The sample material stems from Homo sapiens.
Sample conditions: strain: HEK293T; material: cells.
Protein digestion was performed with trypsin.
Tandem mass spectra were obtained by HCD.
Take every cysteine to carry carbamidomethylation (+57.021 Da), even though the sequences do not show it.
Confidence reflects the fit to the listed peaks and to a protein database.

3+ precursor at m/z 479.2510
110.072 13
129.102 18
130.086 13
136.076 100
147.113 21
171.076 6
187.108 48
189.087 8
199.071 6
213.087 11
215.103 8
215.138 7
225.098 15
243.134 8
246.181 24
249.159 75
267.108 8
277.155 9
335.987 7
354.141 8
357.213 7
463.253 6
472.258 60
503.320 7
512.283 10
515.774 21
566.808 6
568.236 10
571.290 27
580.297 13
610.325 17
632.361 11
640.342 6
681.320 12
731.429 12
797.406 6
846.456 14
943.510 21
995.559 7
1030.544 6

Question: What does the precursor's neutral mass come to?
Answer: It comes to 1434.731 Da, via (m/z − 1.00728) × 3.

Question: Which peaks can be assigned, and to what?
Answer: [(129.102, "y1-H2O+"), (130.086, "y1-NH3+"), (136.076, "Imm-Y"), (147.113, "y1+"), (213.087, "int(PD)"), (215.138, "int(IE-CO)"), (243.134, "int(IE)"), (246.181, "y2+"), (249.159, "a2+"), (277.155, "b2+"), (357.213, "y3-H2O+"), (463.253, "y8-H2O++"), (472.258, "y8++"), (503.320, "y4+"), (515.774, "y9++"), (571.290, "y10-H2O++"), (580.297, "y10++"), (632.361, "y5+"), (731.429, "y6+"), (846.456, "y7+"), (943.510, "y8+"), (1030.544, "y9+")]

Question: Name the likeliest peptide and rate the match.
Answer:
- YIESPDVEKEVK | secure
Likely also present: DVSHEIIQHEVK, charge 3, m/z 478.59; its peaks: b2+ 215.103, y4+ 512.283, b5+ 568.236, y5+ 640.342, b6+ 681.320